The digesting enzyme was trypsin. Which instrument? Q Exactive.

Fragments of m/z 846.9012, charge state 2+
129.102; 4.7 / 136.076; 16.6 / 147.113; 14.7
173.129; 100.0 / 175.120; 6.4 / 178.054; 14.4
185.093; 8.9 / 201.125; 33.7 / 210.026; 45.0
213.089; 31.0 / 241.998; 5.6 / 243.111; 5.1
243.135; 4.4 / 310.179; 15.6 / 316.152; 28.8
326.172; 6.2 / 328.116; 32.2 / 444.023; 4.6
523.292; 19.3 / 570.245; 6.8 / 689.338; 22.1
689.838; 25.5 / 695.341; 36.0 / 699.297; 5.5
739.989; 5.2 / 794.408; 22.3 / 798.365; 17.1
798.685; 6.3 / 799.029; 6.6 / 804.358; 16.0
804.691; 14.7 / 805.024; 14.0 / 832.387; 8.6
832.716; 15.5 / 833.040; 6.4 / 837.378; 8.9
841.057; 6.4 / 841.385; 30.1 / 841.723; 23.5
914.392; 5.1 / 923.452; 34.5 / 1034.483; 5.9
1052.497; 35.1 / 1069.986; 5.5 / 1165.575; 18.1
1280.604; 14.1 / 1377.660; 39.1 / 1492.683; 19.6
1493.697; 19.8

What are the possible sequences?
TVDPDLEEVGDNVYK
Match probability: 0.99

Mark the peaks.
y1 = 147.113; y2 = 310.179; y4 = 523.292; y6 = 695.341; y7 = 794.408; y8 = 923.452; y9 = 1052.497; y10 = 1165.575; y11 = 1280.604; y12 = 1377.660; y12 2+ = 689.338; y13 = 1492.683; b2 = 201.125; b3 = 316.152; y1-H2O = 129.102; y9-H2O = 1034.483; a2 = 173.129; int DP-CO = 185.093; int DP = 213.089; int LE = 243.135; int PDL = 326.172; int DPD = 328.116; Imm-Y = 136.076; y12 2+ isotope = 689.838; y13 isotope = 1493.697